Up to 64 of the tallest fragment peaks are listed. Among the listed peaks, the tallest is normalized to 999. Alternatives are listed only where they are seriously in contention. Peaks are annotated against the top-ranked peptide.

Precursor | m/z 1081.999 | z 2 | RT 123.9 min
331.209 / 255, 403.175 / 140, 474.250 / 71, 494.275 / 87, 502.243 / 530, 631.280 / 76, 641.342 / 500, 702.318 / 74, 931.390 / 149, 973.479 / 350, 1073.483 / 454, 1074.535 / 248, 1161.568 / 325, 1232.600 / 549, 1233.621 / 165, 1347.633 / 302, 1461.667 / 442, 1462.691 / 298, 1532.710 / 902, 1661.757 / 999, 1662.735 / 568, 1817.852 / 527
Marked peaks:
331.21,y3 +GVR
494.28,y4 +Y
641.34,y5 +F
1074.54,y9
1161.57,y10 +S
1232.60,y11 +A
1347.63,y12 +D
1461.67,y13 +N
1532.71,y14 +A
1661.76,y15 +E
1817.85,y17 +GV
973.48,y18++ +K
403.18,b4
502.24,b5 +V
631.28,b6 +E
702.32,b7 +A
931.39,b9 +ND
474.25,a5
1073.48,prec-NH3++
Assignment: GC[Carbamidomethyl]KGVEANDASGNYVFYGVR (prob. 99%)
Bonds covered: 13 of 19 | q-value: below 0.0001 | From protein: Transketolase (tktA, Q88D62) | Order taken from the database: G1-C2, G12-V15, G18-R20

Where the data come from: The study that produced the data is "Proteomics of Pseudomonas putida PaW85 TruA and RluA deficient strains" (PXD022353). This sample is of Pseudomonas putida KT2440 origin. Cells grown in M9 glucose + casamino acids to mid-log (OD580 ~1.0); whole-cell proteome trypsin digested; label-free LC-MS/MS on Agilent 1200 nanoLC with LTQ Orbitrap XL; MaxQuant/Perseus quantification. Sample details: strain: PaW85 (KT2440 isogenic); material: whole cells; genotype: truA deletion; medium: M9 glucose + casamino acids; time: mid-log phase. Digestion: trypsin. Data acquired on LTQ Orbitrap XL.